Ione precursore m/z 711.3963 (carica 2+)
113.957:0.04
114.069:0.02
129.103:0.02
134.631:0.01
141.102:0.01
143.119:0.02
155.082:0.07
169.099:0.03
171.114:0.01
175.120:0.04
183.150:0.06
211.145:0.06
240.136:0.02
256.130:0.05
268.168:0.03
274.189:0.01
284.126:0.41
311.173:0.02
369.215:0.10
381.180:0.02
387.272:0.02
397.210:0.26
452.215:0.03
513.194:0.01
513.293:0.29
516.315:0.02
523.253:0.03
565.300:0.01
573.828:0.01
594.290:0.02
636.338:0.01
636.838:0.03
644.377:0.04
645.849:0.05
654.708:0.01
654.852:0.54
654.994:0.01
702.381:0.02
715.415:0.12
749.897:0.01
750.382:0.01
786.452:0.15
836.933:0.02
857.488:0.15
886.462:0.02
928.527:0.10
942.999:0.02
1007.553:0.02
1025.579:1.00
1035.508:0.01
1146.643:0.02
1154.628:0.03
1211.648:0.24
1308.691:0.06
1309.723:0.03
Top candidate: IPGEPAAAAQELVR - 99%
Modified residues: none | Chemical formula: C62H104N18O20 | Bond coverage: 13 of 13 | Taxon: Acididesulfobacillus acetoxydans | Order not fixed by the main ion series: none
What each peak is: 1025.579 is y10, 654.852 is y13²⁺, 284.126 is internal-PGE, 513.293 is y10²⁺, 397.210 is b4, 1211.648 is y12, 857.488 is y8, 786.452 is y7, 715.415 is y6, 369.215 is a4, 928.527 is y9, 155.082 is internal-PG, 183.150 is a2, 211.145 is b2, 1308.691 is y13, 645.849 is y13-H2O²⁺, 644.377 is y5, 175.120 is y1, 268.168 is b3, 523.253 is internal-PGEPAA, 169.099 is internal-PA, 452.215 is internal-PGEPA, 1154.628 is y11, 516.315 is y4, 381.180 is internal-PGEP, 387.272 is y3, 240.136 is internal-PAA, 311.173 is internal-PAAA, 565.300 is b6, 141.102 is internal-PA-CO, 274.189 is y2, 1035.508 is b11, 636.338 is b7

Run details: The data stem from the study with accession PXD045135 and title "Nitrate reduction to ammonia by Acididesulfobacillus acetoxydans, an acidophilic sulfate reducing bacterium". Taxon: Acididesulfobacillus acetoxydans. Recorded for this sample: strain: DSM 29876; material: cells; medium: anoxic basal medium with glycerol and yeast extract; time: mid-exponential phase; treatment: sulfate as electron acceptor (20 mM sulfate). Protease for the digest: trypsin. Instrument = Orbitrap Exploris 480; fragmentation = HCD.